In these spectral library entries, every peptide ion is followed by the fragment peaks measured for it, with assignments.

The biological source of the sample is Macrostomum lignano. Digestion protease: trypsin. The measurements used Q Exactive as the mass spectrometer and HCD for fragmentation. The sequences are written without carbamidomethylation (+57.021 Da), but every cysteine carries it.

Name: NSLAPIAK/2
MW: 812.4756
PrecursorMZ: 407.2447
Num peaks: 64
101.071 12
102.056 6
110.072 25
113.071 5
115.050 11
115.087 4
120.081 22
128.107 6
129.066 11
129.103 55 y1-H2O+
130.086 18 y1-NH3+
136.076 10
141.102 11
143.118 9
147.113 23 y1+
155.118 7
156.077 10
157.061 17
158.093 5
169.097 12
171.113 9
173.129 100
174.088 27 a2+
175.119 20
183.113 13
183.149 37
184.071 4 b2-H2O+
200.140 13 y2-H2O+
201.124 18 y2-NH3+
202.082 13 b2+
204.135 14
210.890 11
210.902 39
211.108 10
211.145 19
214.647 6 y4++
218.150 41 y2+
229.130 5
251.102 9
252.134 4
253.118 11
265.152 6
269.160 5
270.144 8
282.181 25 internal-LAP
284.124 4
297.155 4 b3-H2O+
298.139 7 b3-NH3+
305.147 8
315.166 11 b3+
319.160 14
326.170 7
331.233 5 y3+
353.218 7 internal-APIA
369.189 12
375.729 5
386.215 27
428.287 59 y4+
481.315 4
499.326 34 y5+
529.299 18
596.312 5
612.407 6 y6+
613.343 33
Probability correct: 99%

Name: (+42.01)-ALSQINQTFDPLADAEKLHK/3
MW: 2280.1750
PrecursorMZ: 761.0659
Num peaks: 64
101.072 31 Imm-Q
104.053 10
105.066 16
110.072 26 Imm-H
120.081 78 Imm-F
129.102 33 y1-H2O+
132.077 18
136.076 19
147.113 16 y1+
159.092 12
173.129 12
181.061 13
183.113 20
183.150 20
187.145 13
188.071 15
197.129 15
198.088 16
200.139 11
201.124 12
205.098 26
211.144 13
215.140 20
216.098 79
221.129 15
226.082 23
227.139 100 b2+
230.077 50
233.165 13
234.124 25
235.107 11
242.150 13
243.109 49
251.150 19
262.119 11
266.162 11 y2-H2O+
284.173 24 y2+
296.160 44 b3-H2O+
309.118 10
311.171 24 internal-LSQ-H2O
314.171 34 b3+
318.181 13
326.145 17 internal-NQT-H2O
329.182 24 internal-LSQ
343.161 37
344.157 13 internal-NQT
397.207 11 internal-DPLA
397.255 12 y3+
409.172 24
424.220 19 b4-H2O+
426.199 90
442.231 17 b4+
444.208 25 internal-DAEK
539.283 19
561.320 43 y10++
725.439 18
838.475 12
840.461 18 y7+
864.443 11
911.495 26 y8+
975.520 11
1121.633 66 y10+
1236.664 18 y11+
1383.731 14 y12+
Probability correct: 99%

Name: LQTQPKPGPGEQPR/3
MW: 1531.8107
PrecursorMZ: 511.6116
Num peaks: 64
101.072 12 Imm-Q
102.055 4 Imm-E
104.053 18
110.072 23
119.082 16
120.081 8
129.102 97
130.086 9
131.118 52
146.064 5
147.113 11
155.082 6 internal-PG
159.076 4
167.082 4
175.119 13 y1+
191.085 4
195.077 10
197.129 4
204.135 4
208.097 10
208.109 4
209.378 6
209.391 4
212.103 9 internal-GPG
213.087 4
218.150 4
224.103 6
225.124 20 b2-NH3+
226.118 5 internal-QP
226.155 81 internal-PK
230.114 19 internal-QT
242.150 30 b2+
272.172 8 y2+
305.182 4
323.135 5
325.187 4 b3-H2O+
340.161 4
342.177 18 y6++
350.175 5
359.204 11
384.685 11
400.231 7 y3+
419.214 38 y8++
428.151 4
467.912 7
483.262 9 y9++
500.246 6
507.239 4
531.789 20 y10++
532.172 4
586.295 6 y5+
586.813 8 y11-H2O++
587.306 13 y11-NH3++
602.289 4
646.342 10 y12++
683.348 11 y6+
699.341 5
701.863 9 y13-NH3++
740.369 14 y7+
791.391 4
837.422 100 y8+
862.427 4
965.517 4 y9+
1062.570 24 y10+
Probability correct: 99%

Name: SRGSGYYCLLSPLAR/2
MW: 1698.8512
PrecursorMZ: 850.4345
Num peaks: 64
105.108 5
110.072 10
112.087 5 Imm-R-NH3
115.087 14
116.071 8
120.081 18
129.102 25
130.066 6
133.043 7 Imm-C(cam)
136.076 31 Imm-Y
141.102 6
147.112 5
157.108 8 y1-H2O+
157.134 7
158.092 12 y1-NH3+
159.092 11
166.468 6
175.119 87 y1+
183.113 7
183.149 15 internal-PL-CO
185.092 14 internal-SP
209.316 25
209.322 35
209.335 100
209.350 10
211.145 16 internal-PL
217.135 6
227.103 6
227.114 37 b2-NH3+
228.134 11
229.118 6
229.130 9 y2-NH3+
240.135 7
244.140 20 b2+
246.126 14 internal-CL-CO
246.156 11 y2+
258.145 6
260.106 8
274.121 19 internal-CL
282.181 10 internal-PLA
343.143 8
361.155 14
373.188 11
387.187 6
439.266 22 y4-NH3+
456.294 25 y4+
466.189 7 b8++
477.232 6
522.236 6
526.298 7 y5-NH3+
530.224 6
543.325 22 y5+
591.251 6 b6-NH3+
656.411 17 y6+
769.496 9 y7+
805.423 6
833.415 7
835.433 11
841.921 11 p-NH3++
929.521 15 y8+
1092.585 17 y9+
1129.549 6
1244.581 11 b11+
1457.724 8
Probability correct: 99%

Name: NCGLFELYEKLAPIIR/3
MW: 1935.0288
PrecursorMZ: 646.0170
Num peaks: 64
102.055 7 Imm-E
115.051 31
116.016 7
120.081 100 Imm-F
129.102 54
132.077 76
133.043 16 Imm-C(cam)
136.076 41 Imm-Y
143.118 9
158.092 8 y1-NH3+
175.119 33 y1+
183.149 7
184.072 10
207.040 5
213.033 5
215.140 11 internal-EL-CO
218.059 10 internal-CG
222.124 5
224.067 17
230.059 6
233.164 6 internal-LF-CO
240.135 15
241.093 5
243.133 7 internal-EL
247.085 7 a2+
249.123 18 internal-FE-CO
249.159 9 internal-LY-CO
249.673 9 y4++
256.039 10
258.055 11 b2-NH3+
261.159 6 internal-LF
271.176 7 y2-NH3+
275.081 45 b2+
277.118 46 internal-FE
277.154 7 internal-LY
290.085 13
292.128 6
293.112 8 internal-YE
315.075 8 b3-NH3+
318.181 11 internal-GLF
331.143 13 internal-CGL
332.102 18 b3+
341.128 14
390.203 20 internal-LFE
405.781 5 y7++
406.196 7 internal-ELY
419.227 5
437.153 14
447.223 7 internal-GLFE
481.315 10 y4-NH3+
498.340 54 y4+
551.834 11 y9++
569.378 53 y5+
608.378 11 y10++
663.889 5 y11-H2O++
672.898 15 y11++
682.461 58 y6+
746.432 16 y12++
750.073 7
810.555 27 y7+
831.483 7 y14++
939.599 26 y8+
1102.660 23 y9+
1215.739 8 y10+
Probability correct: 99%